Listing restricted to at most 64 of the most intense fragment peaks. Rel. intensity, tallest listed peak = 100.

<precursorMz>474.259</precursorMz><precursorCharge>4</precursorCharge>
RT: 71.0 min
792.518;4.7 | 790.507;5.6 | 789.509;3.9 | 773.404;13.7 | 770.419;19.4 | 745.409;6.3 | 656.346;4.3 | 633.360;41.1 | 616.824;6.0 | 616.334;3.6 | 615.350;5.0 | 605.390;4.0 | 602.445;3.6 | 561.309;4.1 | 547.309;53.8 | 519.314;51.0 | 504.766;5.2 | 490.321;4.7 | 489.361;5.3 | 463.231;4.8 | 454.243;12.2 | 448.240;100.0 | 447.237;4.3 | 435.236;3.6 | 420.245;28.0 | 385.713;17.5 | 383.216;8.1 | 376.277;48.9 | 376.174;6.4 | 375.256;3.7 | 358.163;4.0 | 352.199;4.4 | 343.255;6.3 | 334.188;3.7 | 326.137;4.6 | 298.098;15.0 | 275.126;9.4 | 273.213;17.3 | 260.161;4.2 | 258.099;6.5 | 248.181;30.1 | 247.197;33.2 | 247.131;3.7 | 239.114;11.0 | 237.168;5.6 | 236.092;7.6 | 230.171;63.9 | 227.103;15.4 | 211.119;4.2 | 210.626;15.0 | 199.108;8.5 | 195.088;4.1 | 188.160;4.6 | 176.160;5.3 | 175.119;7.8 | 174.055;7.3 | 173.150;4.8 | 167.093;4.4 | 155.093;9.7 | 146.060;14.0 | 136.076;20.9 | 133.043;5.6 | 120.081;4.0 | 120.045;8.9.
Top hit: [TMT6plex]-W[Dioxidation]VPEITHHC[Carbamidomethyl]PK[TMT6plex] [90%]
Molecular formula: C80[13C]8H134N20[15N]2O22S
Share of listed intensity explained: 67%
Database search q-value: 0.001
Protein: Cell division control protein 42 homolog (Cdc42, P60766)
Protein positions: 97-107
Taxon: Mus musculus
Fragment assignments: immonium C(cam) (133.04); int PE-CO (199.11); int TH-CO (211.12); int PE (227.10); whole tag (230.17); y2++ (237.17); int TH (239.11); int HH-CO (247.13); int HH (275.13); int HC[Carbamidomethyl] (298.10); int ITH-H2O (334.19); int ITH (352.20); int THH-H2O (358.16); int THH (376.17); y1 (376.28); y4++ (385.71); a1 (420.25); b1 (448.24); y5++ (454.24); y6++ (504.77); a2 (519.31); b2 (547.31); y7++ (561.31); y3-H2O (615.35); y3-NH3 (616.33); y8-H2O++ (616.82); y3 (633.36); a4 (745.41); y4 (770.42); b4 (773.40)

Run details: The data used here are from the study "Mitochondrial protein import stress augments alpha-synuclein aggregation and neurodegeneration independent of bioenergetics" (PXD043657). Species: Mus musculus. Conditions of this sample: material: spinal cord, Triton X-100 insoluble fraction; extract: 0.5% Triton X-100 insoluble fraction. The protease here was trypsin. Instrument | Orbitrap Fusion Lumos.